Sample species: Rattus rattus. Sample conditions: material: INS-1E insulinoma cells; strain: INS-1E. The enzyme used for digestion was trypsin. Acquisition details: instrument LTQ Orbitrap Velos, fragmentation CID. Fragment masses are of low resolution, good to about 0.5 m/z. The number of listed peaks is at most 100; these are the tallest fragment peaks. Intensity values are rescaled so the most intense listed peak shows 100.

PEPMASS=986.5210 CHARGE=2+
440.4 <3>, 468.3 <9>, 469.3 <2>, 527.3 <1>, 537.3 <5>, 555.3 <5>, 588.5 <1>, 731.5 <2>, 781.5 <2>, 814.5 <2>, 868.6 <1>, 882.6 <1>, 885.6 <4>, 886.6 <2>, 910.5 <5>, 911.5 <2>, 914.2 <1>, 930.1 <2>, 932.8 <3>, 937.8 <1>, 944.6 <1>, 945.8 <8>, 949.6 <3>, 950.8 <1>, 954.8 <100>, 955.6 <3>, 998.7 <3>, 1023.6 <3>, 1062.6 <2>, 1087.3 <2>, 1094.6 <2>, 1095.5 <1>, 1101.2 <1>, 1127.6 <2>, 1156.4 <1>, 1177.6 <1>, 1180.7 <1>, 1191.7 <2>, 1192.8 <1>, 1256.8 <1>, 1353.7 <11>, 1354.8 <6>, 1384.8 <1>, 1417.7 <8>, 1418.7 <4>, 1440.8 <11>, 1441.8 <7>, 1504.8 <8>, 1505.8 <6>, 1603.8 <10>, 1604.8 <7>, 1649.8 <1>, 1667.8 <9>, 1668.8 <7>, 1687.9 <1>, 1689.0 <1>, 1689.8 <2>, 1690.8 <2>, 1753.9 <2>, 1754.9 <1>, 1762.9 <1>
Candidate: (itraq8)-YSPEEIAM(ox)ATVTALR
Confidence in the match: very strong
Calculated mass: 1971.0290 Da | Precursor mass error: -0.8 ppm | Share of listed intensity explained: 28% | Bond coverage: 6 of 14 | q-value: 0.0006 | Precursor neutral mass: 1971.027 Da
Marked peaks:
440.4 → a1
468.3 → b1
469.3 → b1 13C
537.3 → b2-H2O
555.3 → b2
910.5 → b5
911.5 → b5 13C
949.6 → y9
1023.6 → b6
1094.6 → b7
1095.5 → b7 13C
1191.7 → y11
1192.8 → y11 13C
1417.7 → y13
1418.7 → y13 13C
1504.8 → y14
1505.8 → y14 13C
1667.8 → b13-NH3
1668.8 → b13-NH3 13C